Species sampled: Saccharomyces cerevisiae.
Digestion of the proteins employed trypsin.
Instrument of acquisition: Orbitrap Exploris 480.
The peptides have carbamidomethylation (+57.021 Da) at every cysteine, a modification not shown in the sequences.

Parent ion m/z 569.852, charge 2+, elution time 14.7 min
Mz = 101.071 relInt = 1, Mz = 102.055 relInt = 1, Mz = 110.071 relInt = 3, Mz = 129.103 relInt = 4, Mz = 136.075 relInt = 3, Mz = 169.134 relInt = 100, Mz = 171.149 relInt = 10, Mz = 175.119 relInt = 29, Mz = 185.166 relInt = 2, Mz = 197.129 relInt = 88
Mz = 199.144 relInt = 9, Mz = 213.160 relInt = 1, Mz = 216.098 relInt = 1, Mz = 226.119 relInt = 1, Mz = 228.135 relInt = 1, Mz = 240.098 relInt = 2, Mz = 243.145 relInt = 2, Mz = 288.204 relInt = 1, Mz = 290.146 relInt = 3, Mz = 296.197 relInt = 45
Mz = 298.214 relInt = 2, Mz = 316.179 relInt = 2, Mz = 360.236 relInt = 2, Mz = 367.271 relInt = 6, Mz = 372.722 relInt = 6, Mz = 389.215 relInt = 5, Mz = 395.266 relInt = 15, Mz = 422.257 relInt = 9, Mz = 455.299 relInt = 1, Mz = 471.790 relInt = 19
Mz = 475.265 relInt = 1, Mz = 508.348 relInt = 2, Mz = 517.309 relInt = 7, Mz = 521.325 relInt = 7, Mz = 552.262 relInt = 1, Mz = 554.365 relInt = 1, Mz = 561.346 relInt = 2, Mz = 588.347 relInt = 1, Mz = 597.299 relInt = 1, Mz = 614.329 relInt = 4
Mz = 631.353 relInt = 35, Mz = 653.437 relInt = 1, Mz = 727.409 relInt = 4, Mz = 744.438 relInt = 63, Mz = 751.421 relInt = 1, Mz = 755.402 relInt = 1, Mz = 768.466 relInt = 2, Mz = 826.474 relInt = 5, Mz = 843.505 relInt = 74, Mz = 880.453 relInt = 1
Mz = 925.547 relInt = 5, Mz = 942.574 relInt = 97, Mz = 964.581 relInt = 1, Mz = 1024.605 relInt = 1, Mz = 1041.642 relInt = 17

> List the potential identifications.
PVVVINKVDR
Estimated confidence: 0.99
Other candidates: none in contention

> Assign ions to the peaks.
a(2) at 169.13, int. VV-CO at 171.15, y(1) at 175.12, int. VI-CO at 185.17, b(2) at 197.13, int. VV at 199.14, int. VI at 213.16, int. IN at 228.14, int. NK at 243.15, y(2) at 290.15, b(3) at 296.20, int. VVV at 298.21, y(5)++ at 316.18, a(4) at 367.27, y(6)++ at 372.72, y(3) at 389.22, b(4) at 395.27, y(7)++ at 422.26, int. VINK at 455.30, y(8)++ at 471.79, b(5) at 508.35, y(4) at 517.31, y(9)++ at 521.33, y(5)-NH3 at 614.33, y(5) at 631.35, y(6)-NH3 at 727.41, y(6) at 744.44, y(7)-NH3 at 826.47, y(7) at 843.51, y(8)-NH3 at 925.55, y(8) at 942.57, b(9) at 964.58, y(9) at 1041.64

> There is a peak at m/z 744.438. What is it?
The peak at m/z 744.438 comes from y(6), that is, the last 6 residues (INKVDR), charge 1+.